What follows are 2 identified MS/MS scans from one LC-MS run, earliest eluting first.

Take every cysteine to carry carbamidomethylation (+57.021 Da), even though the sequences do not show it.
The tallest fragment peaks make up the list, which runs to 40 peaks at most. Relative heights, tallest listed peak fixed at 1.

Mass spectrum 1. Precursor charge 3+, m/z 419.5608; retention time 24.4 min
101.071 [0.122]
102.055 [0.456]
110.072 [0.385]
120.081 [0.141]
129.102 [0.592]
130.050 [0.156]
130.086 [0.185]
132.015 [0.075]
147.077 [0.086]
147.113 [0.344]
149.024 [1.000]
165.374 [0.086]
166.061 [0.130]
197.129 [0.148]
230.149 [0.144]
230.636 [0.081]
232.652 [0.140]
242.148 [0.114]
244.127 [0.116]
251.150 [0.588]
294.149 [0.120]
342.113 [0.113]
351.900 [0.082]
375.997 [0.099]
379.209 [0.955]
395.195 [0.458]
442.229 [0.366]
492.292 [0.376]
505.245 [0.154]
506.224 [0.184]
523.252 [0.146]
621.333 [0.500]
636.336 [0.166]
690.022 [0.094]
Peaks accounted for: 147.113 is y1 | 294.149 is y2 | 395.195 is y3 | 523.252 is y4 | 636.336 is y5 | 251.150 is b2 | 379.209 is b3 | 492.292 is b4 | 621.333 is b5 | 129.102 is y1-H2O | 130.086 is y1-NH3 | 230.149 is y2-CH4SO | 505.245 is y4-H2O | 506.224 is y4-NH3 | 242.148 is int(QL) | 101.071 is imm(Q) | 102.055 is imm(E) | 110.072 is imm(H)
Proposed peptide: IHQLELQTM(+15.99)K - 99%
Mods: oxidation on M9 | Calculated monoisotopic mass: 1255.6595 Da | Precursor neutral mass: 1255.661 Da

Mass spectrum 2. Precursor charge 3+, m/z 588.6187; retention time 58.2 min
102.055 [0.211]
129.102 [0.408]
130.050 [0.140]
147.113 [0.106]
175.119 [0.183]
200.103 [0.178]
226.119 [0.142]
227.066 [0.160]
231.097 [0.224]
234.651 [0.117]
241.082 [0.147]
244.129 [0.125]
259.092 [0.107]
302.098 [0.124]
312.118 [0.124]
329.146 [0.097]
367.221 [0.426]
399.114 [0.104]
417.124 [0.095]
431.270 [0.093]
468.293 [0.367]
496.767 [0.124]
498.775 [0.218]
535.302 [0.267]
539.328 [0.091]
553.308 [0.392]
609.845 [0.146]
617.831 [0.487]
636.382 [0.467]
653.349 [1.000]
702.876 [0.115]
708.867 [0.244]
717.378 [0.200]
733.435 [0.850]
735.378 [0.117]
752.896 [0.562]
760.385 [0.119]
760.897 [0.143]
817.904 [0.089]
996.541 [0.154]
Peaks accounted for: 175.119 is y1 | 496.767 is y7²⁺ | 553.308 is y8²⁺ | 617.831 is y9²⁺ | 653.349 is y10²⁺ | 717.378 is y11²⁺ | 752.896 is y12²⁺ | 259.092 is b2 | 708.867 is y11-NH3²⁺ | 241.082 is b2-H2O | 312.118 is b3-H2O | 102.055 is a1 | 231.097 is a2 | 200.103 is int(AQ) | 329.146 is int(EAQ)
Proposed peptide: EEAQAEIEQYRLQR with an M+1 precursor - 90%
Mods: none | Calculated monoisotopic mass: 1761.8646 Da | Precursor neutral mass: 1762.834 Da (M+1 peak)

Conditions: The biological source of the sample is Homo sapiens. Sample details: method: Q Exactive, LC-MS/MS. Digestion: trypsin. The spectra were recorded with HCD fragmentation.